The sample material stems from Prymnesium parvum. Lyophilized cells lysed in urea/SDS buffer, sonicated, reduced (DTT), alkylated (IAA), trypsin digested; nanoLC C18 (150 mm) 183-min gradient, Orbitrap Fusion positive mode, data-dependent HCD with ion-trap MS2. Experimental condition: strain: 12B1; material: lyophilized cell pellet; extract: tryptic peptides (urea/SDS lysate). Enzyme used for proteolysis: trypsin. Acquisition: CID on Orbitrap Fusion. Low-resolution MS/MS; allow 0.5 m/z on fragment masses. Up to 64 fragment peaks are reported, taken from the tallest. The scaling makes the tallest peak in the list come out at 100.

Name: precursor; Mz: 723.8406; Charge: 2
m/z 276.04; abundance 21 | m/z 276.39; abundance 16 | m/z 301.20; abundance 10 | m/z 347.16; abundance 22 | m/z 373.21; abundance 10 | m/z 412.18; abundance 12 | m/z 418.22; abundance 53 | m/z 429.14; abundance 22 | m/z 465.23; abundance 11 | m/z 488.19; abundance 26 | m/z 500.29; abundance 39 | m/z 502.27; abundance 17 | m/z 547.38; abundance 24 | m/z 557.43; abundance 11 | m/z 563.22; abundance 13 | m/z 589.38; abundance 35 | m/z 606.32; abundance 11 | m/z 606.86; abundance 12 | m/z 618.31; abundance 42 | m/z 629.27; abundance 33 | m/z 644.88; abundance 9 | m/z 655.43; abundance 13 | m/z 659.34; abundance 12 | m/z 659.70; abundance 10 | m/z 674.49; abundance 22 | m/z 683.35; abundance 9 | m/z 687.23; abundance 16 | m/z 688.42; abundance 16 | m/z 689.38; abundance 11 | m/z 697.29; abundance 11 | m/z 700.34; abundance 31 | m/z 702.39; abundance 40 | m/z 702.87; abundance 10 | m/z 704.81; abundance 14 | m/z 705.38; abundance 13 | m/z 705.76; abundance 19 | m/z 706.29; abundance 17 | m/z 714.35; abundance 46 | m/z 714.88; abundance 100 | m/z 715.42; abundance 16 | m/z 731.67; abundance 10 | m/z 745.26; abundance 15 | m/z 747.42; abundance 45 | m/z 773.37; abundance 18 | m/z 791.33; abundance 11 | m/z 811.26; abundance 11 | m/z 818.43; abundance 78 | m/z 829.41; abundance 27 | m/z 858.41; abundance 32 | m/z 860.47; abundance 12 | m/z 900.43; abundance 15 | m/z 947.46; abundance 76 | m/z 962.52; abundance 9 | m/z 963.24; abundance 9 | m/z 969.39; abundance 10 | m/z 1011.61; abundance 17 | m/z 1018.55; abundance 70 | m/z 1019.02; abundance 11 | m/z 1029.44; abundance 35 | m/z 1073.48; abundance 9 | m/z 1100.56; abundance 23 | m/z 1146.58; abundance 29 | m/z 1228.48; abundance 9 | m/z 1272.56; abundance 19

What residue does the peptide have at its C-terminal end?
Arginine, R.

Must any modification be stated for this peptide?
The answer is no.

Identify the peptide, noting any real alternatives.
1. ASAAQAEAEAEAATR (0.99)

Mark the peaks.
276.04	y2
301.20	b4
347.16	y3
412.18	b5-NH3
418.22	y4
429.14	b5
500.29	b6
547.38	y5
618.31	y6
629.27	b7
644.88	y13²⁺
683.35	b8-NH3
700.34	b8
714.88	prec-H2O²⁺
747.42	y7
818.43	y8
829.41	b9
900.43	b10
947.46	y9
1018.55	y10
1029.44	b11
1100.56	b12
1146.58	y11
1272.56	b14

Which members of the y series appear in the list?
y2, y3, y4, y5, y6, y7, y8, y9, y10, y11 and y13.

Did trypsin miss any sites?
None.

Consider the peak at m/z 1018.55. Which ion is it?
The m/z 1018.55 peak is y10, meaning the last 10 residues (AEAEAEAATR), charge 1+.

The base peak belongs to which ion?
m/z 714.88 is prec-H2O²⁺: the whole peptide after loss of water.